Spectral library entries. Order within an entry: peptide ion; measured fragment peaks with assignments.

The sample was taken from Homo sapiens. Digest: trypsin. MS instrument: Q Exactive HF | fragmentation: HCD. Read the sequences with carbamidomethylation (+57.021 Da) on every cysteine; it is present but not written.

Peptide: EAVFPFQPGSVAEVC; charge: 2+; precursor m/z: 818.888
101.0715/32 "immonium Q"; 102.0555/57 "a1"; 116.0168/53
120.0811/186 "immonium F"; 133.0432/177 "immonium C(cam)"; 144.0116/11
155.0815/52 "internal PG"; 162.0220/180; 166.0865/13
171.1130/24 "internal AV"; 172.1084/10; 173.0921/48 "a2"
179.0409/17; 179.0486/999 "y1"; 183.0769/34 "b2-H2O"
201.0871/327 "b2"; 201.1234/25; 203.1034/12
217.1336/119 "internal FP-CO"; 219.1495/13; 224.1029/61 "internal PGS-H2O"
226.1189/13 "internal QP"; 229.1549/68; 242.1139/37 "internal PGS"
245.1287/127 "internal FP"; 254.1501/80; 262.1550/102
276.1350/28 "internal FQ"; 278.1169/372 "y2"; 282.1452/64 "b3-H2O"
295.1766/24; 298.1402/10; 300.1553/276 "b3"
313.1869/49; 323.1715/80; 329.1464/11
335.1343/12; 341.1821/88 "internal PGSV"; 369.1767/19
373.1870/399 "internal PFQ"; 384.2245/35; 389.1491/32 "y3-H2O"
392.1988/12 "internal FPF"; 394.2092/44; 401.2197/12
402.2014/21; 406.2089/22; 409.2231/22
412.2188/80 "internal PGSVA"; 419.2292/25 "a4"; 429.2126/28 "b4-H2O"
434.2033/45; 447.2241/36 "b4"; 452.2142/35
478.1968/26 "y4"; 495.2572/39; 502.2303/56
505.2414/22; 513.2675/27; 520.2563/81 "internal FPFQ"
523.2518/91; 527.2628/35 "internal PFQPG"; 541.2622/240 "internal PGSVAE"
544.2774/22 "b5"; 573.2669/67; 596.2814/11
612.3375/38; 614.2937/23 "internal PFQPGS"; 622.3207/26
640.3304/119; 649.3002/11; 672.3375/51
695.3485/39; 713.3625/27; 720.3363/22
774.3853/11; 784.3984/25; 791.4092/21
840.4179/13; 913.4443/54; 1042.4945/12 "b10-H2O"
1043.4965/12 "b10-H2O M+1"; 1060.5083/25 "b10"
Est. probability: 0.99

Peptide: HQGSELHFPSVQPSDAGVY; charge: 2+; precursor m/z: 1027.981
110.0717/843 "immonium H"; 120.0811/112 "immonium F"; 126.0550/97
127.0395/104; 136.0761/150 "immonium Y"; 138.0551/174
147.0767/101; 155.0929/392; 168.0657/145
182.0815/105 "y1"; 204.0876/320; 224.1051/102
228.1339/142 "internal VQ"; 249.0983/171 "b2-NH3"; 266.1255/626 "b2"
272.1722/140; 282.1096/147 "internal PSD-H2O"; 300.1189/407 "internal PSD"
304.2097/145; 315.1679/127 "internal SVQ"; 343.1620/136 "internal DAGV"
371.1562/351 "internal PSDA"; 401.3747/96; 407.1931/180
410.1688/364; 410.2051/98; 412.2184/179 "internal PSVQ"
413.2294/80; 428.1780/506 "internal QPSD"; 499.2517/440
527.2467/539 "internal PSDAGV"; 539.2143/157; 652.3058/219 "b6"
674.3243/435 "b12^2"; 708.3226/629 "y7"; 745.7955/98
761.3651/332 "a7"; 789.3644/579 "b7"; 806.9515/105
818.3713/137 "y8-H2O"; 823.8831/103 "b15^2"; 908.4365/394 "a8"
923.9495/102; 929.8442/99; 936.4343/999 "b8"
1067.8381/103; 1219.5731/201; 1347.6425/777 "b12"
2041.2891/105
Est. probability: 0.99

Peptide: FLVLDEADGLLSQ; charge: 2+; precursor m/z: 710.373
101.0715/37 "immonium Q"; 102.0555/26 "immonium E"; 105.0665/60
120.0811/267 "immonium F"; 130.0501/540 "y1-NH3"; 136.0761/49
147.0695/14; 147.0714/12; 147.0766/929 "y1"
147.1129/15; 159.0918/14; 166.0865/28
170.0450/69; 171.1130/14 "internal GL"; 181.0612/28
183.1128/26 "internal LS-H2O"; 185.1653/51 "internal LV-CO"; 189.0873/15
199.0717/146; 199.1810/26 "internal LL-CO"; 200.0555/12
201.1233/54 "internal LS"; 213.1599/50 "internal LV"; 216.0984/116 "y2-H2O"
217.0823/379 "y2-NH3"; 227.1029/11; 227.1757/29 "internal LL"
229.1188/43 "internal LD"; 233.1289/31; 233.1651/315 "a2"
233.1785/13; 234.1087/999 "y2"; 243.1342/37
244.0928/45 "internal ADG"; 245.0771/40 "internal DE"; 261.1245/33
261.1599/440 "b2"; 284.1969/31 "internal GLL"; 286.1395/63 "internal DGL"
298.1040/13 "internal DEA-H2O"; 311.1727/11; 312.1560/14
315.2071/24; 316.1141/63 "internal DEA"; 328.1871/29 "internal VLD"
329.1823/81 "y3-H2O"; 329.2223/30; 347.1923/59 "y3"
355.1245/32; 356.1451/32; 357.1773/25 "internal ADGL"
358.1620/31 "internal LDE"; 360.2283/169 "b3"; 374.2430/12
392.1447/11; 399.2240/35 "internal DGLL"; 408.1913/14
425.2403/12; 428.2903/49; 429.1992/28 "internal LDEA"
431.1423/13 "internal DEAD"; 431.2654/24; 433.2091/14
442.2670/12 "y4-H2O"; 468.2106/37; 470.1532/12
473.3122/26 "b4"; 486.2210/28; 488.1631/15
505.2336/15; 526.2143/15; 528.2678/15
530.3324/11; 542.3343/14; 544.2261/43
546.2919/14; 555.2430/29; 570.3257/14 "b5-H2O"
573.2539/29; 583.2382/35; 588.3394/34 "b5"
601.2472/56; 615.2782/11; 618.3271/16
643.2958/12; 645.3618/14; 656.4027/14
686.3392/13 "y7-NH3"; 696.3207/11; 700.3151/25
714.3320/39; 717.3912/13; 748.3120/14
813.3986/28; 847.3838/14; 861.3998/43
942.4516/12 "b9-H2O"; 960.4658/72 "b9"; 974.4839/13
1073.5502/13 "b10"
Est. probability: 0.99

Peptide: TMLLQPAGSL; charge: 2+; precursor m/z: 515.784
101.0715/138 "immonium Q"; 104.0534/46 "immonium M"; 113.0713/11
117.0661/72 "internal GS-CO"; 120.0811/11; 129.0662/36 "internal AG"
131.1182/15; 132.1020/592 "y1"; 136.0755/14
141.1023/254 "internal PA-CO"; 145.0609/159 "internal GS"; 155.1182/14
157.0972/539; 169.0972/340 "internal PA"; 173.1285/99
188.1032/11; 198.0877/42 "internal AGS-H2O"; 199.1805/177 "internal LL-CO"
201.1234/132 "y2-H2O"; 205.1006/698 "a2"; 205.1119/13
208.1083/40; 209.0921/16; 212.1032/61
213.0872/11; 215.0848/13 "b2-H2O"; 216.0983/70 "internal AGS"
217.1369/53 "internal ML-CO"; 219.1341/293 "y2"; 226.1186/250 "internal QP"
227.1755/155 "internal LL"; 230.1141/29; 233.0818/17
233.0955/999 "b2"; 233.1092/15; 240.1338/32
242.1496/112 "internal LQ"; 245.1315/70 "internal ML"; 252.1345/35
258.1449/142 "y3-H2O"; 265.1908/15; 267.1451/11
268.1292/47; 270.1447/14; 276.1556/76 "y3"
280.1295/36; 280.1665/29; 285.1555/61
294.1649/55; 295.1396/128; 297.1556/15 "internal QPA"
301.1582/45; 304.2146/10; 309.1562/29
313.1505/257 "internal PAGS"; 325.1870/28; 327.1653/10
328.1684/70 "b3-H2O"; 329.1819/70 "y4-H2O"; 331.1613/48
336.1662/13; 337.1496/28; 339.1668/15
342.6906/17; 343.1437/14; 343.1972/38
346.1793/599 "b3"; 355.2342/72 "internal LLQ"; 357.1768/37
358.2161/27 "internal MLL"; 361.1544/32; 393.2509/15
398.2407/15; 401.1855/26; 405.1881/10
406.1724/47; 408.2232/41; 424.1837/15
426.2345/282 "y5-H2O"; 429.2162/11; 431.2679/34 "a4"
438.2713/11; 441.2081/13; 441.2530/13 "b4-H2O"
444.2452/574 "y5"; 456.2279/28; 457.2124/14
459.2636/139 "b4"; 474.2388/16; 476.2894/39
486.2721/10 "internal MLLQ"; 536.2817/37; 537.2686/15
545.2432/12; 554.2938/104 "y6-H2O"; 569.3126/50 "b5-H2O"
571.2917/14; 587.3229/99 "b5"; 684.3754/14 "b6"
Est. probability: 0.99